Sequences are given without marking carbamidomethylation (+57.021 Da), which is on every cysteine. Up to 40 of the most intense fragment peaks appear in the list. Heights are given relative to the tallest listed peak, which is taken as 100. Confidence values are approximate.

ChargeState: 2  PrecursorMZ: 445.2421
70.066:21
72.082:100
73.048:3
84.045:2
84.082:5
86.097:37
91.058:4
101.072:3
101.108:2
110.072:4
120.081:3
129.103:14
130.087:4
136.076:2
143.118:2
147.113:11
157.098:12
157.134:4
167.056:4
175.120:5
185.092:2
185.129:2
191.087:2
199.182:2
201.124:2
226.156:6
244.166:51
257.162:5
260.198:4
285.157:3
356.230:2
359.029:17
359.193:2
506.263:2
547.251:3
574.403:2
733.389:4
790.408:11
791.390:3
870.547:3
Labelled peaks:
y(1) +K	147.113
y(2) +P	244.166
y(3) +D	359.193
y(4) +F	506.263
y(7) +GGL	733.389
y(8) +G	790.408
b(2) +VG	157.098
y(1)-NH3	130.087
y(2)-H2O	226.156
a(2)	129.103
int GGGL	285.157
Imm-P	70.066
Imm-V	72.082
Imm-K-NH3	84.082
Imm-L/I	86.097
Imm-K	101.108
Imm-F	120.081
Matches:
  VGGGLFDPK - 99%
Theoretical neutral mass: 888.4705 Da | Precursor mass error: -1.0 ppm | Share of listed intensity explained: 78% | Organism: Streptomyces rimosus | Neutral mass: 888.470 Da | Residues the ladder does not order: G3-L5

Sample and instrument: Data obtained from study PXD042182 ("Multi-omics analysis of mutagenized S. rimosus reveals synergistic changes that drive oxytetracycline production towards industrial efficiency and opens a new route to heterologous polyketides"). Sample source (organism): Streptomyces rimosus subsp. rimosus. The sample: material: cells. Enzyme used for proteolysis: trypsin. Acquisition was done on Q Exactive HF. Fragment peaks have been charge-reduced to 1+ wherever their charge could be determined.